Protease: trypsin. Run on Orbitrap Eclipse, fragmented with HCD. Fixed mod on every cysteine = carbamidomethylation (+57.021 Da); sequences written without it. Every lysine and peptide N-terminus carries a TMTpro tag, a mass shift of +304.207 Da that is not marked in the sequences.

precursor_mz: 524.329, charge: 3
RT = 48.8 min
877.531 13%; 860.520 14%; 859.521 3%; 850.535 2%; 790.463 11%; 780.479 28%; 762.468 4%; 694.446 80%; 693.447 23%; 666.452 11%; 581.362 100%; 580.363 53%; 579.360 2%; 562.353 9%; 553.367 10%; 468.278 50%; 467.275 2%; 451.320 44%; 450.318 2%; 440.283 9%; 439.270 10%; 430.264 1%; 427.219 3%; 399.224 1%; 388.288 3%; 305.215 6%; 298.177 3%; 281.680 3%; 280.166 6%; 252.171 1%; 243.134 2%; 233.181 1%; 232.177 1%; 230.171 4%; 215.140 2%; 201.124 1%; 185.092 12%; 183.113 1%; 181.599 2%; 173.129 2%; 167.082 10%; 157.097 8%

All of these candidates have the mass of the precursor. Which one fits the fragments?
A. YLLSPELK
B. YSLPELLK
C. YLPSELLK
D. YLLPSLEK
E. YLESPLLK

D, i.e. YLLPSLEK.

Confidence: near certain
Explained peaks: 451.320 y(1) +K, 580.363 y(2) +E, 693.447 y(3) +L, 780.479 y(4) +S, 877.531 y(5) +P, 439.270 y(5)++, 468.278 b(1) +Y, 581.362 b(2) +L, 694.446 b(3) +L, 562.353 y(2)-H2O, 281.680 y(2)-H2O++, 762.468 y(4)-H2O, 859.521 y(5)-H2O, 430.264 y(5)-H2O++, 860.520 b(5)-H2O, 440.283 a(1), 553.367 a(2), 666.452 a(3), 157.097 internal PS-CO, 167.082 internal PS-H2O, 173.129 internal SL-CO, 183.113 internal SL-H2O, 185.092 internal PS, 201.124 internal SL, 215.140 internal LE-CO, 243.134 internal LE, 280.166 internal LPS-H2O, 298.177 internal LPS, 427.219 internal PSLE, 305.215 whole tag